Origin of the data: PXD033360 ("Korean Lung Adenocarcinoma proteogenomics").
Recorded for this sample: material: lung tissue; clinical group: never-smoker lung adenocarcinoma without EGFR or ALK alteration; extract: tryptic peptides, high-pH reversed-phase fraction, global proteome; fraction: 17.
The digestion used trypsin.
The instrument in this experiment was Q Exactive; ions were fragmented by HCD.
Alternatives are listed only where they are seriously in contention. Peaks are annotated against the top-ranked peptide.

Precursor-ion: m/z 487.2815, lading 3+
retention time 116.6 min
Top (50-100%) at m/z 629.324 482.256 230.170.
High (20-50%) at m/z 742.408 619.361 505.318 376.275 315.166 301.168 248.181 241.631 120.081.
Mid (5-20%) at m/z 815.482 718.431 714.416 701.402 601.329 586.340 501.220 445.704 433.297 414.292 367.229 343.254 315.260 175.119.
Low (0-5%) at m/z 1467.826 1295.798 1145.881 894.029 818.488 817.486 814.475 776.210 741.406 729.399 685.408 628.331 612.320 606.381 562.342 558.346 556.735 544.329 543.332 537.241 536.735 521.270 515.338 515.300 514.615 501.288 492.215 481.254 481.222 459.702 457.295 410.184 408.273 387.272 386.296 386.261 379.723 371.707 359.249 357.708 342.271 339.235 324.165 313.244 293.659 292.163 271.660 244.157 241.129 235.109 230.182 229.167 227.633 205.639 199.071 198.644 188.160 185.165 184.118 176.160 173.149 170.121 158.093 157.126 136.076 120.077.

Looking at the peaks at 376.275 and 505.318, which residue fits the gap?
Gap of 129.043 observed, consistent with residue mass 129.043 for glutamate (E).

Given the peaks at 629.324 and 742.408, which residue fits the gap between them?
Spacing 113.084 -> leucine or isoleucine (L/I), residue mass 113.084.

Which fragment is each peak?
y1 = 376.275 | y2 = 505.318 | y3 = 619.361 | y4 = 718.431 | b1 = 367.229 | b1^2+ = 184.118 | b2 = 482.256 | b2^2+ = 241.631 | b3 = 629.324 | b3^2+ = 315.166 | b4 = 742.408 | b4^2+ = 371.707 | y1-17 = 359.249 | y2-18^2+ = 244.157 | y4-17 = 701.402 | a1 = 339.235 | a3 = 601.329 | a4 = 714.416 | immonium F = 120.081 | cleaved tag = 230.170

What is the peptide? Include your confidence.
[+229.1629]-HDFLVNEK[+229.1629]
Reliability: 0.99

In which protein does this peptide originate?
Coatomer subunit beta (COPB1, P53618), residues 178 to 185.